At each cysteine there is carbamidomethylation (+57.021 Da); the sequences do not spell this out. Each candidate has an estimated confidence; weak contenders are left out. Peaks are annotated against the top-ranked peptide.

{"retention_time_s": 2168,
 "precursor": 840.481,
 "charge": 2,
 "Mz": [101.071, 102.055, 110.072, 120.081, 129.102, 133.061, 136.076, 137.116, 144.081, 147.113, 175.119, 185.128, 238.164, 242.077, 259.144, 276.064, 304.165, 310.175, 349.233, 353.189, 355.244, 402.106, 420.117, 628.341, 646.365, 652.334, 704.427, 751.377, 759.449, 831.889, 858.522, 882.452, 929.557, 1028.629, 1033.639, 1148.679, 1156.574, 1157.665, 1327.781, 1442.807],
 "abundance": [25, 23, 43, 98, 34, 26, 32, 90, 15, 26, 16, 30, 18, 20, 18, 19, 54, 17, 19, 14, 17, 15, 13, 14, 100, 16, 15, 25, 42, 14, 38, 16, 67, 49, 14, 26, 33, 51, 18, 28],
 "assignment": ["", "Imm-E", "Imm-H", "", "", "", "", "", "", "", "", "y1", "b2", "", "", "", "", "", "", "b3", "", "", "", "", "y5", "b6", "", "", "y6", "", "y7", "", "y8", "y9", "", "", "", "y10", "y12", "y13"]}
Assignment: TK[+8.0142]DGLEVAVLPHNIR[+10.0083]
Reliability: 0.99
Elemental formula: C61[13C]12H124N16[15N]6O22
Calculated monoisotopic mass: 1678.9485 Da
Backbone bonds with an ion: 9 of 14
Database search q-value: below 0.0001
Organism: Homo sapiens
Measured neutral mass: 1678.947 Da
Order taken from the database: T1-K2, G4-L5, P11-I14

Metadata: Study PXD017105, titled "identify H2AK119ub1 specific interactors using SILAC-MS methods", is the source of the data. Sample from Homo sapiens. Enzyme used for proteolysis: trypsin. Peptides were fragmented with HCD and the spectra were recorded on Q Exactive.